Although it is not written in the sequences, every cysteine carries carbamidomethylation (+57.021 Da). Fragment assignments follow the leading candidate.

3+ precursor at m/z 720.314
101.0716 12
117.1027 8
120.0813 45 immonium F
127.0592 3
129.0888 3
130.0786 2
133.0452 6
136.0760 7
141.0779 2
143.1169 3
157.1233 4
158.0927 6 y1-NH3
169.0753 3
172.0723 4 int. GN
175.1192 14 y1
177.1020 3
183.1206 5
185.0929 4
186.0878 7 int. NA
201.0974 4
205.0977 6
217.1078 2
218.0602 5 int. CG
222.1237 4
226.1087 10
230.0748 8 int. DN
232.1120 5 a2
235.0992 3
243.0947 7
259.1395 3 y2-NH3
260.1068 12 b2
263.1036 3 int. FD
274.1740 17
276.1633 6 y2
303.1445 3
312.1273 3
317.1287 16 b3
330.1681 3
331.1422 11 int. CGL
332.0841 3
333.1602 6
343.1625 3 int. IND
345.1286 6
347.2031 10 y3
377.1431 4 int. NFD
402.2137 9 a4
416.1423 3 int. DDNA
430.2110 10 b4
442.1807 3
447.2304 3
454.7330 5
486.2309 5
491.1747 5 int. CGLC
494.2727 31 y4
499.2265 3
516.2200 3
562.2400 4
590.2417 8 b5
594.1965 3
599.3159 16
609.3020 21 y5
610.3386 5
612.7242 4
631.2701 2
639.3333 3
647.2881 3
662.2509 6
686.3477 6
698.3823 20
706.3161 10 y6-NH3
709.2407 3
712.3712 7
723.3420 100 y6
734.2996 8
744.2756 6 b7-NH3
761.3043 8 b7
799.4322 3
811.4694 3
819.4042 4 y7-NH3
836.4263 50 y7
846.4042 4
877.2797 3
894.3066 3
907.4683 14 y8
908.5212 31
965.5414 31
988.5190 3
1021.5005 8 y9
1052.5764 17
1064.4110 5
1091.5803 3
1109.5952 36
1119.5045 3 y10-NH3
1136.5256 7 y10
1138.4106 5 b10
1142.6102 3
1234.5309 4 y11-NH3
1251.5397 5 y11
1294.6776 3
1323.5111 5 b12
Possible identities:
* VCGLCGNFDDNAINDFATR	firm, 99%
Monoisotopic mass: 2157.9208 Da
Matched intensity: 54%
Bond coverage: 16 of 18
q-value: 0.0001
Source protein: Mucin-5B (MUC5B, Q9HC84)
Order not fixed by the main ion series: V1-C2, G6-N7

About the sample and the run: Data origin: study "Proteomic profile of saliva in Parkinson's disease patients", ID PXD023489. Sample organism: Homo sapiens. Conditions of this sample: material: saliva. Proteolysis: trypsin. For these measurements the instrument was Q Exactive.